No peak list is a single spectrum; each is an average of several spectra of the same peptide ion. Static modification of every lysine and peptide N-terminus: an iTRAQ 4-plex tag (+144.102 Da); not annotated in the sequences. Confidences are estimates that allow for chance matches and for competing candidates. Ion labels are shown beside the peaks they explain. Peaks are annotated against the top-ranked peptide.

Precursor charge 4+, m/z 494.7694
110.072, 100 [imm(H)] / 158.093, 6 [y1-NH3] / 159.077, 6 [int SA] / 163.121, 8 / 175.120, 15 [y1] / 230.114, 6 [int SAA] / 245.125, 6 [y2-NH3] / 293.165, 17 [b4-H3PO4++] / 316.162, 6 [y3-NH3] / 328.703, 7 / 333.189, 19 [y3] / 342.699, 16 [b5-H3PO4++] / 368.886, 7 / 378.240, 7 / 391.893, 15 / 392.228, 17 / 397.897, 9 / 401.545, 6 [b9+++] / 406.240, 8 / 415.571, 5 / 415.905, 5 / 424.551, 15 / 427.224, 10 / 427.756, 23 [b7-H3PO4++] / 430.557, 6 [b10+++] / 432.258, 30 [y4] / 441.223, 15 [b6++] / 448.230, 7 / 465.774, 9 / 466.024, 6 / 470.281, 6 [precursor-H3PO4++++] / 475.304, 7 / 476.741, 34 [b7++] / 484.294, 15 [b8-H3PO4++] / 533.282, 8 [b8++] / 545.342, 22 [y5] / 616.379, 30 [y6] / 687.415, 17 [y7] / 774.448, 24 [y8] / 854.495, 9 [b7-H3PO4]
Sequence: S[Phospho]RQSVVALHSAALVASR (0.50); or SRQS[Phospho]VVALHSAALVASR (0.45)
Localization is not certain.
Protein's organism: Mus musculus

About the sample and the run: Source species: Mus musculus. The fragments were produced by HCD.